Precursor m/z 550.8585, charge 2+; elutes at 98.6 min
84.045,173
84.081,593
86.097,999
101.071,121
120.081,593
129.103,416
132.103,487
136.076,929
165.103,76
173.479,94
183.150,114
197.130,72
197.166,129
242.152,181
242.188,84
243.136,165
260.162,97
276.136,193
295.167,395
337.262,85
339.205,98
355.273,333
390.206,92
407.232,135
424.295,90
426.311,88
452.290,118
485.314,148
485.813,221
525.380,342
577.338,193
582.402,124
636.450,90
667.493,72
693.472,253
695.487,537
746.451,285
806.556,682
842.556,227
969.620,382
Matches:
* KLLPLAGLYL [0.99]
Molecular formula: C55H93N11O12 | Error: +1.8 ppm | Matched intensity: 58%
Peak identities:
86.10  imm(L/I)
136.08  imm(Y)
806.56  b_8
84.08  imm(K-NH3)
132.10  y_1
295.17  y_2
969.62  b_9
355.27  b_3
746.45  y_7
693.47  b_7
242.15  int(LAG)
485.31  b_9^2
452.29  int(PLAGL)
339.21  int(PLAG)
636.45  b_6
337.26  b_3-H2O
242.19  b_2
Another precursor seems to contribute: KLIAVGIFQL (2+, m/z 551.36): y_2 260.16, y_3 407.23, b_4 426.31, b_5 525.38, y_5 577.34, b_6 582.40, b_7 695.49, b_8 842.56

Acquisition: Sample: Homo sapiens. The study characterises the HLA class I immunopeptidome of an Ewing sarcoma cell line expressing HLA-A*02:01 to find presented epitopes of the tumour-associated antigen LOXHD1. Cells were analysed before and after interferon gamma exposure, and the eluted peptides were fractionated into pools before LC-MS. Recorded for this sample: run type: fraction series; strain: SK-N-MC expressing HLA-A*02:01; material: cells; health: Ewing sarcoma; treatment: interferon gamma; dose: 100 IU/mL; time: 24 h; extract: HLA class I peptides (bb7.2 immunoprecipitation); fraction: 5. The peptides under study were measured in the absence of a protease digestion step. The fragmentation method was HCD, and the measurements were made on Orbitrap Fusion.